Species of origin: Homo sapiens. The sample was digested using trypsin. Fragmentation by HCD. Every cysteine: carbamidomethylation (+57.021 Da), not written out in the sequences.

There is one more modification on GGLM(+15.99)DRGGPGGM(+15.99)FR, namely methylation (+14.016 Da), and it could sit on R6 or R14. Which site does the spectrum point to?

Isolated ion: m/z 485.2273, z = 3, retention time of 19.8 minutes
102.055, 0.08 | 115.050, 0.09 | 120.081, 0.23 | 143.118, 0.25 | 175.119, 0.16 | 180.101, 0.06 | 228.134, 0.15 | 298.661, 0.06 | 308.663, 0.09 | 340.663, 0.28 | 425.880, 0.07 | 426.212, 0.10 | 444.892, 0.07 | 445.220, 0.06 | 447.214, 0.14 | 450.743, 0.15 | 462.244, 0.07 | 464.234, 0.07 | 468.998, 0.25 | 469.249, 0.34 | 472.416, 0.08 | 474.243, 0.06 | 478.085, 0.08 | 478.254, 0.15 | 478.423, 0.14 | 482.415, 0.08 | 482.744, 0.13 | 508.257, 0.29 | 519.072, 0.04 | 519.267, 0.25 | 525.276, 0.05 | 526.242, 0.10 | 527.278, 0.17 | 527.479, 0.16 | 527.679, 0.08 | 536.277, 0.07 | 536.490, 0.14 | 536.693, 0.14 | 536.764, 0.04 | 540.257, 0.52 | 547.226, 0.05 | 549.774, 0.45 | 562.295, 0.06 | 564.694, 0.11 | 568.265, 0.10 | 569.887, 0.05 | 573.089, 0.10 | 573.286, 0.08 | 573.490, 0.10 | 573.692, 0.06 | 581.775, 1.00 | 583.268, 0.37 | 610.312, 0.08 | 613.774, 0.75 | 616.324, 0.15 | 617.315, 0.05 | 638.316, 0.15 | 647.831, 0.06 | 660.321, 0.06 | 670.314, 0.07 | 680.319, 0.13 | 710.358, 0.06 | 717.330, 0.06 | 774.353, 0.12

y1 at 175.119, y6++ at 340.663 and y5 at 583.268 can be matched with the modification on R6, but not with it on R14. The modification sits at R6, so the peptide is GGLM(+15.99)DR(+14.02)GGPGGM(+15.99)FR.

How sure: very strong, 99%
Assigned peaks:
115.050: b2
120.081: imm F
175.119: y1
228.134: b3
308.663: y6-CH4SO++
340.663: y6++
447.214: y12+++
450.743: y9-CH4SO++
462.244: y4-CH4SO
482.744: y9++
508.257: y10-CH4SO++
519.267: y5-CH4SO
526.242: y4
540.257: y10++
581.775: y11-CH4SO++
583.268: y5
613.774: y11++
616.324: y6-CH4SO
638.316: y12-CH4SO++
660.321: b6
670.314: y12++
680.319: y6
710.358: b8-CH4SO
717.330: b7
774.353: b8